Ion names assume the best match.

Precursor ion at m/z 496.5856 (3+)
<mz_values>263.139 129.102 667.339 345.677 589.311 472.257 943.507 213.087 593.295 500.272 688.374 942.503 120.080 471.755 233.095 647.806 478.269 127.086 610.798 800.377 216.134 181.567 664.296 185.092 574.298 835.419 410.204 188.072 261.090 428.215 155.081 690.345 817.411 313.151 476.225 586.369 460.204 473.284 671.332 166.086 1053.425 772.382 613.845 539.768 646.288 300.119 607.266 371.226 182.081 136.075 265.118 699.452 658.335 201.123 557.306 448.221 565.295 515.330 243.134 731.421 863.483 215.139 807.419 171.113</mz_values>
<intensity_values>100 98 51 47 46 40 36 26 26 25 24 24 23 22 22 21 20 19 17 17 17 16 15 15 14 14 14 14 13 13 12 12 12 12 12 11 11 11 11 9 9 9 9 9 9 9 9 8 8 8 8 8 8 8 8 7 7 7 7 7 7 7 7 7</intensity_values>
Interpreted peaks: 127.09: a2 | 155.08: b2 | 476.23: y3 | 589.31: y4 | 610.80: y9++ | 658.34: y10-H2O++ | 667.34: y10++ | 671.33: b6 | 688.37: y5 | 772.38: a7 | 800.38: b7
Call: GPIRSC(cam)EVIRDW
Posterior probability: 0.99
PTMs: carbamidomethylation on C6
Chemical formula: C64H102N20O19S
Monoisotopic mass: 1486.7351 Da
Mass error: -0.1 ppm
Backbone bonds with an ion: 6 of 11
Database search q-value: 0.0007
Source protein: Peptidyl-prolyl cis-trans isomerase-like 4 (PPIL4, Q8WUA2)
Protein positions: 264-275
Measured neutral mass: 1486.735 Da
Order not fixed by the main ion series: G1-P2, R4-C6, R10-W12

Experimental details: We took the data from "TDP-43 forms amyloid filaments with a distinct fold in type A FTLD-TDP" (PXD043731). The sample derives from Homo sapiens. The enzyme used for digestion was chymotrypsin. Instrument: Orbitrap Eclipse, HCD.